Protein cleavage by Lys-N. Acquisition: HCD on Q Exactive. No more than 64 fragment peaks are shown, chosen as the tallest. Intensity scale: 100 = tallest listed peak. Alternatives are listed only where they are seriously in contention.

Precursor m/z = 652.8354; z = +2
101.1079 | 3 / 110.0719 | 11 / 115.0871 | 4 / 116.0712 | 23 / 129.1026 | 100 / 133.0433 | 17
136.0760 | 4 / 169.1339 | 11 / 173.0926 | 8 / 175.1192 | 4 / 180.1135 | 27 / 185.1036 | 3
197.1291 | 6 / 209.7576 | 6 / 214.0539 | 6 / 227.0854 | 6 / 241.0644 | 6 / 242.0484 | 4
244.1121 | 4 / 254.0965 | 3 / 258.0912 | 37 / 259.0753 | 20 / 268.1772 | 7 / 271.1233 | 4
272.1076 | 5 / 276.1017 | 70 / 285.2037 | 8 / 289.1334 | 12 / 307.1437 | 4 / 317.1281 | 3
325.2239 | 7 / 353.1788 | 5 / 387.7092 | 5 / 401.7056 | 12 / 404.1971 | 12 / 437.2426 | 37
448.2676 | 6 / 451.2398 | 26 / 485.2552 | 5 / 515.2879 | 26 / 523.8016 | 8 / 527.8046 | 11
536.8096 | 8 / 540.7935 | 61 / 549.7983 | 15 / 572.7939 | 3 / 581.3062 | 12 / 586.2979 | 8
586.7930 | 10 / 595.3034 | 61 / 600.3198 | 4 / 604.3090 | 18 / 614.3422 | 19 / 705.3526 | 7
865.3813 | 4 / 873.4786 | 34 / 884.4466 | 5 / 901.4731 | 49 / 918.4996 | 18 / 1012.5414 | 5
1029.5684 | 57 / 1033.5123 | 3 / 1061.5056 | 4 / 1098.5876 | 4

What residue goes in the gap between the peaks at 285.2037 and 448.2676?
Gap of 163.0639 observed, consistent with residue mass 163.0633 for tyrosine (Y).

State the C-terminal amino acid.
Proline [P].

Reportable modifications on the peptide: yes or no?
Yes. What should be reported: carbamidomethylation on C5 and carbamidomethylation on C9.

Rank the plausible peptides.
KRYPC[Carbamidomethyl]PVKC[Carbamidomethyl]P (prob. 99%)

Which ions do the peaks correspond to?
y1: 116.0712
y2: 276.1017
y3: 404.1971
y5: 600.3198
b2: 285.2037
b3: 448.2676
b5: 705.3526
b5²⁺: 353.1788
b6²⁺: 401.7056
b7: 901.4731
b7²⁺: 451.2398
b8: 1029.5684
b8²⁺: 515.2879
b9²⁺: 595.3034
y2-H2O: 258.0912
y4-H2O: 485.2552
b2-NH3: 268.1772
b7-NH3: 884.4466
b8-NH3: 1012.5414
b9-H2O²⁺: 586.2979
b9-NH3²⁺: 586.7930
a1: 101.1079
a7: 873.4786
PV-CO internal: 169.1339
PV internal: 197.1291
KC[Carbamidomethyl] internal: 289.1334
PVK internal: 325.2239
imm C(cam): 133.0433
imm Y: 136.0760

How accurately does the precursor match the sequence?
Since the calculated m/z is 652.8337, the error works out to +2.5 ppm.

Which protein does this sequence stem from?
VWFA domain-containing protein (A0A1I8JFZ9), residues 911 to 920; number of other genes with the same peptide: 12.

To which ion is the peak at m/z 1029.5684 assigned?
At m/z 1029.5684 the ion is b8, which denotes the first 8 residues (KRYPCPVK), charge 1+.

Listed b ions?
b2, b3, b5, b6, b7, b8 and b9.